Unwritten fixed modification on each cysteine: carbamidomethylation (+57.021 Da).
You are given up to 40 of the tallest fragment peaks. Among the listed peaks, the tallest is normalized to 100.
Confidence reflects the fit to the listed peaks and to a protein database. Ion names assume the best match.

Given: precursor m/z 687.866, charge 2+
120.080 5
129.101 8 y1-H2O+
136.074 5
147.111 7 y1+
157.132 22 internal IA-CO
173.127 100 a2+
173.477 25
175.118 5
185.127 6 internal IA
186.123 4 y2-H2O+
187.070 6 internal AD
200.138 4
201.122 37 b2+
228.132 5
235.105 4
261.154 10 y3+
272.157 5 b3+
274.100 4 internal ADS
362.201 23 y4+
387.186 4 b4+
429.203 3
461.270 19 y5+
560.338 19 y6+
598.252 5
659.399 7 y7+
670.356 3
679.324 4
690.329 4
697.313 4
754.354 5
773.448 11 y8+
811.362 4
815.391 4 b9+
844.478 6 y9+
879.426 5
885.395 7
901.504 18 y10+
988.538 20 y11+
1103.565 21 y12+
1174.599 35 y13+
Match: SIADSGANVVVTGGK
ID confidence: confident, 99%
Formula: C57H99N17O22; Explained intensity: 80%; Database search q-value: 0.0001; Measured neutral mass: 1373.717 Da

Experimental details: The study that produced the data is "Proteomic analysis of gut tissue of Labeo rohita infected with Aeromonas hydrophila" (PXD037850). In terms of species, the sample is from Labeo rohita. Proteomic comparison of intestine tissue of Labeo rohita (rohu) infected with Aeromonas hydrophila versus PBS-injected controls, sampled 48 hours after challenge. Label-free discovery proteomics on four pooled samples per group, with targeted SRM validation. Conditions of this sample: material: intestine tissue; treatment: vehicle (PBS injection); time: 48 hours post infection. The digesting enzyme was trypsin. The instrument was Orbitrap Fusion, and the fragmentation method was HCD.